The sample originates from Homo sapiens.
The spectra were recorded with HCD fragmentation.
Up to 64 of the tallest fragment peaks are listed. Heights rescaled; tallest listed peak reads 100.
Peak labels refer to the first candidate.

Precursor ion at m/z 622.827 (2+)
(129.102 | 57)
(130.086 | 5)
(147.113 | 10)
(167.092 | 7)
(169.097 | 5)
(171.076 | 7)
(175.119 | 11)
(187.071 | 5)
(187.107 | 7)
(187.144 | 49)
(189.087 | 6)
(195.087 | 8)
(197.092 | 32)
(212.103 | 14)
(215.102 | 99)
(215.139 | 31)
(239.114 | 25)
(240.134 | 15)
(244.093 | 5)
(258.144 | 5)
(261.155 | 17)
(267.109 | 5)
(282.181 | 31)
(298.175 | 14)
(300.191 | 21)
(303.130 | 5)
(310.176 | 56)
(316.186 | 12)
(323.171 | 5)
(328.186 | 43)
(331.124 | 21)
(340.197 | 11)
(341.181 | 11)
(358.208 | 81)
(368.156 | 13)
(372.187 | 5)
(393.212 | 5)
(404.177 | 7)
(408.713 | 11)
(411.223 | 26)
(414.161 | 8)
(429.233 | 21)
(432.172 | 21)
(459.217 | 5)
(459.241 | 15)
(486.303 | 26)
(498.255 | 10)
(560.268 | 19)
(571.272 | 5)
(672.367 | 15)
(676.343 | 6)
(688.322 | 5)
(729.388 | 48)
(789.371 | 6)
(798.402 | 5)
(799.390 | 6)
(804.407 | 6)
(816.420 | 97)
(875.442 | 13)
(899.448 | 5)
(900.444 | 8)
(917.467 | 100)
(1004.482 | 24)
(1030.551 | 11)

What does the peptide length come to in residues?
12 residues long.

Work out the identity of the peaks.
y(1)-H2O at 129.102, y(1)-NH3 at 130.086, y(1) at 147.113, int. TS-H2O at 171.076, int. GE at 187.071, a(2) at 187.107, int. TL-CO at 187.144, int. TS at 189.087, b(2)-H2O at 197.092, int. PN at 212.103, b(2) at 215.102, int. TL at 215.139, int. EK-H2O at 240.134, int. GGE at 244.093, int. EK at 258.144, y(2) at 261.155, int. TLT-H2O at 298.175, a(3) at 300.191, int. TSGG at 303.130, b(3)-H2O at 310.176, int. TLT at 316.186, b(3) at 328.186, int. SGGE at 331.124, y(3)-H2O at 340.197, y(3)-NH3 at 341.181, y(3) at 358.208, int. GGEK at 372.187, y(8)++ at 408.713, b(4)-H2O at 411.223, b(4) at 429.233, y(9)++ at 459.241, y(4) at 486.303, b(5)-H2O at 498.255, y(6) at 672.367, y(7) at 729.388, y(8)-H2O at 798.402, y(8)-NH3 at 799.390, y(8) at 816.420, y(9)-NH3 at 900.444, y(9) at 917.467, y(10) at 1030.551

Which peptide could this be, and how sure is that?
(+42.01)-ATLTSGGEKPNK (99%)